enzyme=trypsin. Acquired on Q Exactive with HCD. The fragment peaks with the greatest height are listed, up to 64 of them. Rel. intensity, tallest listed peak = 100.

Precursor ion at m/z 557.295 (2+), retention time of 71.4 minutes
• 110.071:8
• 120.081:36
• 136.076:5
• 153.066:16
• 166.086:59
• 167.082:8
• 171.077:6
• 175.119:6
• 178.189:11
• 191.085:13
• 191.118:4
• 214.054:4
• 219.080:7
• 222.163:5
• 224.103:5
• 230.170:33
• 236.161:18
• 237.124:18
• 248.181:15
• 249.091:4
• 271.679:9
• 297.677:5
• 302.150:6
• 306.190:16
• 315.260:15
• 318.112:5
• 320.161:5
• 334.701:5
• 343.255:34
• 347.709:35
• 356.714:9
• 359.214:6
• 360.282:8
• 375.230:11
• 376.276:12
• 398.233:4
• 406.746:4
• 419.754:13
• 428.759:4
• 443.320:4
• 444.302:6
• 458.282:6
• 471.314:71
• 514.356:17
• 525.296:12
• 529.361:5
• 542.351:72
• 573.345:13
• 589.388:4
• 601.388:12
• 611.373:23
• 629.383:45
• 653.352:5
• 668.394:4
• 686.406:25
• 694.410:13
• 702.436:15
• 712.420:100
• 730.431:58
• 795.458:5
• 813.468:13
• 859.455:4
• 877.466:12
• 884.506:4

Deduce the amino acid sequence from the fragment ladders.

Precursor at m/z 557.295 and 2+, hence neutral mass 1112.575 Da.

Beginning at a proton (1.007), read the b ions from the N-terminus:
b1 343.255: +342.248 = L/I with the terminal +229.16
b2 471.314: +128.059 = Q
b3 542.351: +71.037 = A
b4 629.383: +87.032 = S
b5 730.431: +101.048 = T
b6 877.466: +147.035 = M(+15.99)
Last b -> MH+ - H2O (whole peptide): 218.11 = tentatively A + F, order unknown

Result: (+229.16)-LQASTM(+15.99)<gap 218.11>, incomplete where a mass is shown. Mass does not tell L from I, so L stands for either.

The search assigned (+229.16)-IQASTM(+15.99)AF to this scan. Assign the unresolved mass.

Gap 218.11 -> AF (218.106)
Whole peptide: calculated 1112.574 Da, measured 1112.575.

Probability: 99%
Peak identities: 712.420 [b5-H2O], 542.351 [b3], 471.314 [b2], 166.086 [y1], 730.431 [b5], 629.383 [b4], 120.081 [F immonium], 343.255 [b1], 230.170 [intact tag], 611.373 [b4-H2O], 237.124 [y2], 514.356 [a3], 315.260 [a1], 702.436 [a5], 813.468 [b6-CH4SO], 191.085 [internal M(+15.99)A-CO], 877.466 [b6], 525.296 [precursor-CH4SO^2+], 601.388 [a4], 219.080 [internal M(+15.99)A], 320.161 [y3-CH4SO], 249.091 [internal TM(+15.99)], 884.506 [b7-CH4SO], 443.320 [a2], 859.455 [b6-H2O]